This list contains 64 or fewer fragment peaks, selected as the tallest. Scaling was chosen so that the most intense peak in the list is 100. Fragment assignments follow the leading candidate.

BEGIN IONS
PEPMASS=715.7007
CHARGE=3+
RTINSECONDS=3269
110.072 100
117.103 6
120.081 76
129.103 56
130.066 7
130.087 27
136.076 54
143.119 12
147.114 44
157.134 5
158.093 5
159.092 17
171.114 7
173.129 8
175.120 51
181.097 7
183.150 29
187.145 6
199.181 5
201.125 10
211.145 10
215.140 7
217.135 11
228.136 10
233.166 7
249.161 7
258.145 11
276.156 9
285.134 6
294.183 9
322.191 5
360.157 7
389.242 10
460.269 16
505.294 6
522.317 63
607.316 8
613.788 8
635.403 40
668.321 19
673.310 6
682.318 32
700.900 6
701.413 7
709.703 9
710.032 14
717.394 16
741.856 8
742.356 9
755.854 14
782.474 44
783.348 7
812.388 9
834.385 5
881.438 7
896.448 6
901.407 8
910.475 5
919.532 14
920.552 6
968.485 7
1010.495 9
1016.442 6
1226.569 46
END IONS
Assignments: y1 (175.120), y4 (522.317), y5 (635.403), y6 (782.474), y7 (919.532), y7^2+ (460.269), y15^2+ (910.475), y15^3+ (607.316), b2 (211.145), b8 (896.448), b9 (1010.495), b11 (1226.569), b11^2+ (613.788), b12^2+ (682.318), b13^2+ (755.854), b14^2+ (812.388), y1-17 (158.093), y4-17 (505.294), b12-18^2+ (673.310), a2 (183.150), precursor-18^3+ (709.703), precursor-17^3+ (710.032), int(IN) (228.136), int(HF) (285.134), imm(H) (110.072), imm(F) (120.081)
Rank 1: PIDERGDINTDHFLPIHR (0.99)
Modified residues: none | Theoretical neutral mass: 2144.0763 Da | Intensity explained: 58% | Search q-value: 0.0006 | Precursor neutral mass: 2144.080 Da | Order taken from the database: P1-I2, E4-I8, T10-D11, P15-H17

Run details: Protein cleavage by trypsin. Fragmentation used: HCD.